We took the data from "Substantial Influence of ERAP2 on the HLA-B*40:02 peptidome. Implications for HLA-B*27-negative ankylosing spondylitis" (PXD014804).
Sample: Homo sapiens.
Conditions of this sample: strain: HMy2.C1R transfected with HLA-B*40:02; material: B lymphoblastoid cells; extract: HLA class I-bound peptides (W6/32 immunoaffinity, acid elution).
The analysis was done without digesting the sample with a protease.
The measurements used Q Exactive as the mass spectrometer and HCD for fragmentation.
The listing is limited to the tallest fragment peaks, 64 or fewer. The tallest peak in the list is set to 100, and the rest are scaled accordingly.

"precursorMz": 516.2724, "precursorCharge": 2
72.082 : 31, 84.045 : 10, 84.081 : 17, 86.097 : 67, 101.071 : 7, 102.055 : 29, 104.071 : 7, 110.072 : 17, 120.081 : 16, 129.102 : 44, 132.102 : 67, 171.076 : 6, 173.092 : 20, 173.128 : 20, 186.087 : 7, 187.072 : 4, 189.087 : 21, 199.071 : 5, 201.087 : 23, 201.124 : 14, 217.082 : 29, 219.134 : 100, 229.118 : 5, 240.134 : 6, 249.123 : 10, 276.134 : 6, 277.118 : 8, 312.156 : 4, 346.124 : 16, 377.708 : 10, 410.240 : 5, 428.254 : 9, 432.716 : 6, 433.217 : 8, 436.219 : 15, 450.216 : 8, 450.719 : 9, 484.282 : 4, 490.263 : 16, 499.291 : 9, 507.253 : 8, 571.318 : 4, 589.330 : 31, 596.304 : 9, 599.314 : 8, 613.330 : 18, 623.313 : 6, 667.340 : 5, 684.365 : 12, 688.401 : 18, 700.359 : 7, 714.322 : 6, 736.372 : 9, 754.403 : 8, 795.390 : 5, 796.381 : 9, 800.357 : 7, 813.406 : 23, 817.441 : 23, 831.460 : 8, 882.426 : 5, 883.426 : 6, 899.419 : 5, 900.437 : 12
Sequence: AEKVANAESL
How sure: high
Formula: C43H74N12O17; Mass error: +0.7 ppm; Bond coverage: 7 of 9; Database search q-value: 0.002; From protein: Transferrin receptor protein 1 (TFRC, P02786); Residues: 265-274; Measured neutral mass: 1030.530 Da
Ion assignments:
72.082 : 31 [Imm-V], 84.045 : 10 [Imm-E-18], 84.081 : 17 [Imm-K-17], 86.097 : 67 [Imm-L/I], 101.071 : 7 [none], 102.055 : 29 [Imm-E], 104.071 : 7 [none], 110.072 : 17 [none], 120.081 : 16 [none], 129.102 : 44 [none], 132.102 : 67 [y1], 171.076 : 6 [none], 173.092 : 20 [a2], 173.128 : 20 [none], 186.087 : 7 [AN internal], 187.072 : 4 [none], 189.087 : 21 [none], 199.071 : 5 [none], 201.087 : 23 [b2], 201.124 : 14 [y2-18], 217.082 : 29 [none], 219.134 : 100 [y2], 229.118 : 5 [none], 240.134 : 6 [none], 249.123 : 10 [none], 276.134 : 6 [none], 277.118 : 8 [none], 312.156 : 4 [b3-17], 346.124 : 16 [none], 377.708 : 10 [none], 410.240 : 5 [b4-18], 428.254 : 9 [b4], 432.716 : 6 [none], 433.217 : 8 [none], 436.219 : 15 [none], 450.216 : 8 [none], 450.719 : 9 [b9^2], 484.282 : 4 [none], 490.263 : 16 [none], 499.291 : 9 [b5], 507.253 : 8 [none], 571.318 : 4 [none], 589.330 : 31 [none], 596.304 : 9 [b6-17], 599.314 : 8 [none], 613.330 : 18 [b6], 623.313 : 6 [none], 667.340 : 5 [b7-17], 684.365 : 12 [b7], 688.401 : 18 [none], 700.359 : 7 [none], 714.322 : 6 [none], 736.372 : 9 [none], 754.403 : 8 [none], 795.390 : 5 [b8-18], 796.381 : 9 [b8-17], 800.357 : 7 [none], 813.406 : 23 [b8], 817.441 : 23 [none], 831.460 : 8 [y8], 882.426 : 5 [b9-18], 883.426 : 6 [b9-17], 899.419 : 5 [none], 900.437 : 12 [b9]
Further peaks fit a co-eluting peptide: SEEVVSREV (2+, m/z 517.26): 217.082 -> b2 | 346.124 -> b3 | 490.263 -> y4 | 589.330 -> y5 | 688.401 -> y6 | 817.441 -> y7